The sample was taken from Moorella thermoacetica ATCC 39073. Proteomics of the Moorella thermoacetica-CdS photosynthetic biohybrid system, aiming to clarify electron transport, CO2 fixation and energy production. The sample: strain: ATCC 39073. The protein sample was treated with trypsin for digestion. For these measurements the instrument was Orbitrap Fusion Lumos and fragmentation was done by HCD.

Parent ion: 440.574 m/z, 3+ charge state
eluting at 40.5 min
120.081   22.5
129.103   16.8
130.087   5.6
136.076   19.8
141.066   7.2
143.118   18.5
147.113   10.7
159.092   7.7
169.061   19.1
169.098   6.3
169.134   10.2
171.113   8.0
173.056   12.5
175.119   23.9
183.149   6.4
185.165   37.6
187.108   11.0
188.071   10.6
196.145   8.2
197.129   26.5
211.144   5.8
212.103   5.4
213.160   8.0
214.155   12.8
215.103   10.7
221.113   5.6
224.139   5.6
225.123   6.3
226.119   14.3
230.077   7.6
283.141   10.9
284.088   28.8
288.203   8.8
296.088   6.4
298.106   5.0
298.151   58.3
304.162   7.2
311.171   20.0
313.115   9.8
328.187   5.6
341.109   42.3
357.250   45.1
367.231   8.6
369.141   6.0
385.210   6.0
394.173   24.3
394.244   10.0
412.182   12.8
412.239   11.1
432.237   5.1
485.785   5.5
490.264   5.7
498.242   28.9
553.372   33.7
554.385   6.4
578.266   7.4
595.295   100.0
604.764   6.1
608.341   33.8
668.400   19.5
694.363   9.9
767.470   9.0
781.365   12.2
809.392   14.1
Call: QLGLVDVPGHER
P(correct): 0.99
Elemental formula: C57H94N18O18
Share of listed intensity explained: 33%
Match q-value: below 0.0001
Organism: Moorella thermoacetica
Precursor neutral mass: 1318.700 Da
Annotated peaks: 175.119 (y1) | 214.155 (a2) | 221.113 (y3++) | 224.139 (b2-H2O) | 225.123 (b2-NH3) | 298.151 (y5++) | 304.162 (y2) | 385.210 (int(GLVD)) | 394.244 (b4-H2O) | 498.242 (y4) | 578.266 (y5-NH3) | 595.295 (y5) | 608.341 (b6-H2O) | 694.363 (y6) | 809.392 (y7)
Probably co-isolated: IVDPVPIK (2+), giving 147.113 (y1) | 213.160 (b2) | 328.187 (b3) | 357.250 (y3) | 553.372 (y5) | 668.400 (y6) | 767.470 (y7)